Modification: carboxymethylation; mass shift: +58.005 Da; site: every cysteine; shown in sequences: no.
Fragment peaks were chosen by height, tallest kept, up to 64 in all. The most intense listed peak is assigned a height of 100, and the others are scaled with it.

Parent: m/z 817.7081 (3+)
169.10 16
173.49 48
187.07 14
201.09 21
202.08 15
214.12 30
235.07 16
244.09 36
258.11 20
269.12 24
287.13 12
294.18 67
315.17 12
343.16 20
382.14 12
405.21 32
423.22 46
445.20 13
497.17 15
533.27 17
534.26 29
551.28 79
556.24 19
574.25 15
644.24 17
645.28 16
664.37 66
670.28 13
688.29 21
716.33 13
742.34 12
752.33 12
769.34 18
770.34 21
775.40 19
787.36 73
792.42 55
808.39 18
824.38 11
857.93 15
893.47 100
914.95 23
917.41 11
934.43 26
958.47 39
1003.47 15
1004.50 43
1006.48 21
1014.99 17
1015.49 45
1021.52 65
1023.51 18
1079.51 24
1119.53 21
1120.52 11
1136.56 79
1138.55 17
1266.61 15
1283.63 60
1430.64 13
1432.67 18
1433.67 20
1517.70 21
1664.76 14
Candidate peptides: {"AAAEGSSNVFSM(ox)FDQTQIQEFK": "high, 99%"}
Share of listed intensity explained: 71%
Bonds covered: 15 of 21
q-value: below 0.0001
Residues whose order the peaks leave open: G5-S7, S11-M12, F21-K22
Fragment assignments:
169.10 16 ?
173.49 48 ?
187.07 14 internal-EG
201.09 21 internal-AE
202.08 15 internal-SN
214.12 30 b3
235.07 16 internal-SM(ox)
244.09 36 internal-DQ
258.11 20 internal-QE
269.12 24 ?
287.13 12 ?
294.18 67 y2
315.17 12 a4
343.16 20 b4
382.14 12 internal-FSM(ox)
405.21 32 y3-18
423.22 46 y3
445.20 13 ?
497.17 15 internal-SM(ox)FD
533.27 17 y4-18
534.26 29 y4-17
551.28 79 y4
556.24 19 b7-18
574.25 15 b7
644.24 17 ?
645.28 16 ?
664.37 66 y5
670.28 13 b8-18
688.29 21 b8
716.33 13 ?
742.34 12 ?
752.33 12 ?
769.34 18 b9-18
770.34 21 ?
775.40 19 y6-17
787.36 73 b9
792.42 55 y6
808.39 18 ?
824.38 11 y13-17(2+)
857.93 15 ?
893.47 100 y7
914.95 23 ?
917.41 11 b10-17
934.43 26 b10
958.47 39 ?
1003.47 15 ?
1004.50 43 y8-17
1006.48 21 ?
1014.99 17 ?
1015.49 45 ?
1021.52 65 y8
1023.51 18 ?
1079.51 24 ?
1119.53 21 y9-17
1120.52 11 ?
1136.56 79 y9
1138.55 17 ?
1266.61 15 y10-17
1283.63 60 y10
1430.64 13 ?
1432.67 18 ?
1433.67 20 ?
1517.70 21 y12
1664.76 14 y13

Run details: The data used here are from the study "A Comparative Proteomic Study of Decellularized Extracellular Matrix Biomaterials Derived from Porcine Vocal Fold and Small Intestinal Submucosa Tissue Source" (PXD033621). The material is from Sus scrofa. Experimental condition: material: vocal fold; treatment: native (not decellularized). The proteins were cleaved with trypsin. Data acquired on Orbitrap Fusion.